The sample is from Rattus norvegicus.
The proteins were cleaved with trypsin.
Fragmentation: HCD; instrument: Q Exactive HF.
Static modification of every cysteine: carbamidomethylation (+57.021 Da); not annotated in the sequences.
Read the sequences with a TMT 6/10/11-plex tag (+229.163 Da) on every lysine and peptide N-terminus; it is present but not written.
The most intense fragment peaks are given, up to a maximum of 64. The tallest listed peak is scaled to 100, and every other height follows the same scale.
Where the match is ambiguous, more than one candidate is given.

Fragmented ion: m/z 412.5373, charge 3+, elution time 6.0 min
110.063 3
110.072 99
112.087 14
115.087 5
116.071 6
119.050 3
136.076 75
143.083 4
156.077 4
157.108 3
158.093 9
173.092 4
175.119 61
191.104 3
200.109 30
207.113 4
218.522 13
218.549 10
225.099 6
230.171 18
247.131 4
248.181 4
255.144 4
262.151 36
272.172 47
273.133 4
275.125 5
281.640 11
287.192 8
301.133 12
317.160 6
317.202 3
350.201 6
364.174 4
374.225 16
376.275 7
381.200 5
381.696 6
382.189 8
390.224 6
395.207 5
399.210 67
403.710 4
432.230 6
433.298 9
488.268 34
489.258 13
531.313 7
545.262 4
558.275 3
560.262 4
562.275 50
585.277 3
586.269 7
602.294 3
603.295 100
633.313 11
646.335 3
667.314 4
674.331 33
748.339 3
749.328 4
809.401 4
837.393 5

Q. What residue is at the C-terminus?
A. Arginine, R.

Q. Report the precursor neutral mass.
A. Using (m/z − 1.00728) × 3, the mass is 1234.590 Da.

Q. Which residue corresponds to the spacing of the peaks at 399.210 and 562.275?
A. Taking the difference yields 163.065, in agreement with tyrosine (Y), residue mass 163.063.

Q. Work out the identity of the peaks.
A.
110.07  immonium H
112.09  immonium R-NH3
136.08  immonium Y
157.11  y1-H2O
158.09  y1-NH3
175.12  y1
191.10  y3-H2O++
200.11  y3++
225.10  int(HS)
230.17  tag ion
262.15  y2
281.64  y4++
287.19  b1
317.16  y5++
374.23  b2
381.20  y3-H2O
399.21  y3
488.27  b3
562.28  y4
586.27  b4-NH3
603.30  b4
633.31  y5
646.34  a5
674.33  b5
748.34  y6
809.40  a6
837.39  b6

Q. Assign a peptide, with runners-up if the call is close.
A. GSNDAYHSR
Reliability: almost certain

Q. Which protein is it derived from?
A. Cystatin-C (Cst3, P14841), residues 57 to 65.